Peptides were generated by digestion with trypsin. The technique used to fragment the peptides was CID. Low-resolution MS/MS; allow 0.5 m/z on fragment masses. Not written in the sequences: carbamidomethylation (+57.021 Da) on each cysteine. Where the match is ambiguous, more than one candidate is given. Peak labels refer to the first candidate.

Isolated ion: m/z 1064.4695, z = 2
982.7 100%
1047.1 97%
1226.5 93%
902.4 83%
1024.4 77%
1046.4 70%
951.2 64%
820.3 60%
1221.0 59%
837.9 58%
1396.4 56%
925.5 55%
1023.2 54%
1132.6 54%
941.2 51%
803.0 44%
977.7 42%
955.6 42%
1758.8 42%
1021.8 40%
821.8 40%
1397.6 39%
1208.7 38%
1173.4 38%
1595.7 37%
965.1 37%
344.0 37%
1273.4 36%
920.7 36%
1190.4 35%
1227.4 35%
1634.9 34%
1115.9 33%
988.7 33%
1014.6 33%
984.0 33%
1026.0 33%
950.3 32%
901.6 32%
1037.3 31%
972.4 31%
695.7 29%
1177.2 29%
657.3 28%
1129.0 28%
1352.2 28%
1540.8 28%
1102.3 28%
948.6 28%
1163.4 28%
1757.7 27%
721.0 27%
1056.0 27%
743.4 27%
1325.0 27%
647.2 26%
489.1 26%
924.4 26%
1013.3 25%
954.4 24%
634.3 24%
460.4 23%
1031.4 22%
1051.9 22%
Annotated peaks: 460.4 = y(4), 982.7 = y(8), 1226.5 = y(10), 1396.4 = y(12), 821.8 = y(14)^2, 1757.7 = y(15), 902.4 = b(9), 1031.4 = b(10), 1013.3 = b(10)-18, 1227.4 = y(10) iso1, 1397.6 = y(12) iso1
Candidate: SGLIDDMGIEDMMMEALEK (90%)
Mods: none; Calculated mass: 2126.9244 Da; Mass error: +0.0 ppm; Intensity explained: 21%; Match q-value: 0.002; Precursor neutral mass: 2126.924 Da; Residues whose order the peaks leave open: S1-I4, D6-M7, G8-I9, M12-E15, A16-K19